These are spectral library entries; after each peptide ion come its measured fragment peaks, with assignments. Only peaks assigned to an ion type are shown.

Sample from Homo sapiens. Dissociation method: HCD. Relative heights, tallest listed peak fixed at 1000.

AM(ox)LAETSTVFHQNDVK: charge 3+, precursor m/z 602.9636
• 1174.586:73 "y10"
• 1087.558:93 "y9"
• 986.515:144 "y8"
• 887.437:350 "y7"
• 869.425:82 "y7-H2O"
• 740.371:292 "y6"
• 495.199:76 "HQND internal"
• 332.164:309 "b3"
• 268.167:187 "b3-CH4SO"
• 246.183:770 "y2"
• 228.172:98 "y2-H2O"
• 219.081:1000 "b2"
• 201.088:93 "AE internal"
• 185.129:121 "LA internal"
• 157.134:112 "LA-CO internal"
• 155.082:364 "b2-CH4SO"
• 147.114:411 "y1"
• 130.087:363 "y1-NH3"
• 129.103:549 "y1-H2O"
• 120.081:186 "imm(F)"
• 110.072:98 "imm(H)"
Conf.: 99%